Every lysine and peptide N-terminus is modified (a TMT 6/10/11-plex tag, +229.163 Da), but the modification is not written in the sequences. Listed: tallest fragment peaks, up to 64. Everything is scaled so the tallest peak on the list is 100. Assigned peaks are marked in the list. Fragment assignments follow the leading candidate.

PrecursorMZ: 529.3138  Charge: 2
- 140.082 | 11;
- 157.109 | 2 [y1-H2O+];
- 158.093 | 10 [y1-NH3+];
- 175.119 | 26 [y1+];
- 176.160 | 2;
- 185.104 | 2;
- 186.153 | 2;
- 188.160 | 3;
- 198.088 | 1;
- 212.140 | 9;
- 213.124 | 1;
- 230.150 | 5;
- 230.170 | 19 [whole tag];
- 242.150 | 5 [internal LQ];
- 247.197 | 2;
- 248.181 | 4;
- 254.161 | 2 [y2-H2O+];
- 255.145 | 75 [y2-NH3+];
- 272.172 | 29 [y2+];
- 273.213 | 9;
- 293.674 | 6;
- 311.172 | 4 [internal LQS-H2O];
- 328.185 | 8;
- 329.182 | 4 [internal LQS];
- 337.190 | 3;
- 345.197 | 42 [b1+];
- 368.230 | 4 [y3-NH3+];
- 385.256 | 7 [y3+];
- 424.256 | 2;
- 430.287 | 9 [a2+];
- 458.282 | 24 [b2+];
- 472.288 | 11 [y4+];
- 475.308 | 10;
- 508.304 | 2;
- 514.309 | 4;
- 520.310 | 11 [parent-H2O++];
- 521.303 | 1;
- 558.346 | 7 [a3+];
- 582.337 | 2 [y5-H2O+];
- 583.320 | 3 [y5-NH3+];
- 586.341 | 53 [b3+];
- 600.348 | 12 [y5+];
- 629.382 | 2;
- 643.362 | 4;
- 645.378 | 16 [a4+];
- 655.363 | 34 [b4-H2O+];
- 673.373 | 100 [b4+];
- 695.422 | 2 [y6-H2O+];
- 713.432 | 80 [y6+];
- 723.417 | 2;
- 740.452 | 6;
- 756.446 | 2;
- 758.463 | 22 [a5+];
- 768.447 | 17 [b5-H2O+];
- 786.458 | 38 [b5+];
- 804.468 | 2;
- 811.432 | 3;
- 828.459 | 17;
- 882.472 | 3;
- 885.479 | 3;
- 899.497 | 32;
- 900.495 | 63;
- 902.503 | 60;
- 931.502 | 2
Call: DLQSLPR (firm)
Modified residues: only the fixed ones; Formula: C43[13C]4H81N12[15N]O14; Calculated monoisotopic mass: 1056.6130 Da; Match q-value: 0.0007; Observed mass: 1056.613 Da; Stretches of unproven order: none

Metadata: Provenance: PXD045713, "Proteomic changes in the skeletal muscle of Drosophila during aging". Derived from Drosophila melanogaster. Sample conditions: run type: fraction series; strain: w1118; material: thorax (skeletal muscle), male; mixed conditions: age 1 week and 8 weeks; fraction: 15. The protease used was trypsin. The instrument in this experiment was Orbitrap Fusion; ions were fragmented by HCD.